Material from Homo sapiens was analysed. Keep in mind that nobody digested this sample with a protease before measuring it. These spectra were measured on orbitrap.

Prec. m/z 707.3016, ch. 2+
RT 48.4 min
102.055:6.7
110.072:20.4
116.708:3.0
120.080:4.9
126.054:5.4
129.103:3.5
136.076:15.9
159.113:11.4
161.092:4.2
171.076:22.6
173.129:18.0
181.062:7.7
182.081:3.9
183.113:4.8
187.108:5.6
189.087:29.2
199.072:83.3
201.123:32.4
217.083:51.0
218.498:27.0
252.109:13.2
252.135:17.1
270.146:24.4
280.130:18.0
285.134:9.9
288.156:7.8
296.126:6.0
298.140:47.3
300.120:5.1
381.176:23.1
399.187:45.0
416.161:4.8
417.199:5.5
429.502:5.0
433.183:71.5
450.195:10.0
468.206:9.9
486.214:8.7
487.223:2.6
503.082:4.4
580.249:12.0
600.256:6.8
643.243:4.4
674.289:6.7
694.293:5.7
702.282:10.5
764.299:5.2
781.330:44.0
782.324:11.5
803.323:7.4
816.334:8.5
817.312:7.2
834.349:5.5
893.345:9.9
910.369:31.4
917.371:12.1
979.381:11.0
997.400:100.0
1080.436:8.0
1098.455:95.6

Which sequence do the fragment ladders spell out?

Precursor: m/z 707.3016; charge: 2+; neutral mass: 1412.589 Da.

Beginning at water plus a proton (19.018), read the y ions from the C-terminus:
y1 182.081: +163.063 = Y
y2 296.126: +114.045 = N
y3 433.183: +137.057 = H
y4 580.249: +147.066 = F
y5 694.293: +114.044 = N
y6 781.330: +87.037 = S
y7 910.369: +129.039 = E
y8 997.400: +87.031 = S
y9 1098.455: +101.055 = T
Gap between the last y ion and the whole peptide (MH+): 315.14 = a gap that may be E + W (this step gives no order)

b-ion ladder, read starting at the N-terminus, from a single proton (1.007):
b2 217.083: +216.076 = a gap that may be C + L/I, or D + T, or E + S (this step gives no order)
b4 417.199: +200.116 = a gap that may be L/I + S, or T + V (this step gives no order)
b(n) 834.349: +417.150 = a stretch of undetermined residues

The complement of y 1098.455 lies 99.07 from b 217.083: V

Combined: (216.076 Da)VTSESNFHNY. These steps give only the mass of each gap.

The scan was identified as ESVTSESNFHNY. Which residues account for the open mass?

216.076 = ES (calculated 216.075)
Total: 1412.584 Da calculated, 1412.589 Da from the precursor.

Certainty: 99%
What each peak is: 102.055 a1+, 110.072 H immonium, 120.080 F immonium, 136.076 Y immonium, 159.113 int(SV-CO), 173.129 int(VT-CO), 182.081 y1+, 183.113 int(VT-H2O), 187.108 int(SV), 189.087 a2+, 199.072 b2-H2O+, 201.123 int(VT), 217.083 b2+, 252.109 int(HN), 285.134 int(FH), 288.156 a3+, 296.126 y2+, 298.140 b3-H2O+, 399.187 b4-H2O+, 416.161 y3-NH3+, 417.199 b4+, 433.183 y3+, 486.214 b5-H2O+, 580.249 y4+, 694.293 y5+, 764.299 y6-NH3+, 781.330 y6+, 816.334 b8-H2O+, 817.312 b8-NH3+, 834.349 b8+, 893.345 y7-NH3+, 910.369 y7+, 979.381 y8-H2O+, 997.400 y8+, 1080.436 y9-H2O+, 1098.455 y9+